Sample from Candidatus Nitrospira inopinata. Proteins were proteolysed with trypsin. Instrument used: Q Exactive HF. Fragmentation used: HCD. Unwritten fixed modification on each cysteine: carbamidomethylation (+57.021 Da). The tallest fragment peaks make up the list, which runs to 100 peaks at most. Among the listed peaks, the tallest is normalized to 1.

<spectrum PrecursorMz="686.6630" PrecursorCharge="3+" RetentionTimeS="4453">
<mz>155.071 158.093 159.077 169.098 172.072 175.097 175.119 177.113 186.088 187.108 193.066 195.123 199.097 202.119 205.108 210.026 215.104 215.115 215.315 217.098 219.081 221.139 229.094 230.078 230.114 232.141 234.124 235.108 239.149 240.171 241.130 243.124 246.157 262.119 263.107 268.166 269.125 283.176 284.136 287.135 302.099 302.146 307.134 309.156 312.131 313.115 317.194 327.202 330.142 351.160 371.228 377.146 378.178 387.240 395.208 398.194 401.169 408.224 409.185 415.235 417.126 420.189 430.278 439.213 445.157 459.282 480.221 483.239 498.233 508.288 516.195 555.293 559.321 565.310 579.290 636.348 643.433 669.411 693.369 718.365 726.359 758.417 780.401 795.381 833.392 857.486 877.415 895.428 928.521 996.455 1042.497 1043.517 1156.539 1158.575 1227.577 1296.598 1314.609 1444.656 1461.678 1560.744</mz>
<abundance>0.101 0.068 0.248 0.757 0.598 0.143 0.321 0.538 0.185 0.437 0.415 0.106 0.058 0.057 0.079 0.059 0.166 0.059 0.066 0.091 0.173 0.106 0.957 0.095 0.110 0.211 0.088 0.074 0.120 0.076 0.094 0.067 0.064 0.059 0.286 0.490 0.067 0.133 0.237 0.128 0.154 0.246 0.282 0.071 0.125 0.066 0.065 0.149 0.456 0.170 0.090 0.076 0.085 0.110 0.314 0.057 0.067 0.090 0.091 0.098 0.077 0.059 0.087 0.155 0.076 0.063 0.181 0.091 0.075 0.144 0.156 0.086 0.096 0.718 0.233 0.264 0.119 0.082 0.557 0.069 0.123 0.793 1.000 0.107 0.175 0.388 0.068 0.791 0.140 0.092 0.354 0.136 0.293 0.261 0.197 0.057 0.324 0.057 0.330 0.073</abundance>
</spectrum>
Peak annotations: 780.401: y8 | 229.094: b3 | 895.428: y9 | 169.098: int(PA) | 565.310: y5 | 172.072: b2 | 693.369: y7 | 268.166: int(PAV) | 330.142: b4 | 1042.497: y10 | 1461.678: y14 | 1314.609: y13 | 175.119: y1 | 395.208: y3 | 1156.539: y11 | 636.348: y6 | 159.077: int(GT) | 302.146: a4 | 579.290: b7-H2O | 232.141: y2 | 1227.577: y12 | 186.088: int(AN) | 480.221: b6-H2O | 439.213: y9-H2O++ | 508.288: y4 | 312.131: b4-H2O | 726.359: b8-H2O | 230.114: int(AGT) | 415.235: int(PAVF) | 217.098: int(FS-H2O) | 409.185: b5-H2O | 234.124: int(NF-CO) | 378.178: y3-NH3 | 377.146: int(NFD) | 498.233: b6 | 235.108: int(FS) | 1560.744: y15 | 158.093: y1-NH3 | 877.415: y9-H2O | 420.189: int(FSAN) | 262.119: int(NF) | 215.115: y2-NH3 | 1296.598: y13-H2O | 1444.656: y14-NH3
Best hit: (+43.01)-GAGTPAVFSANFDSGAGLYGR
Estimated probability: 75%
Other contenders: none
Observed mass: 2056.967 Da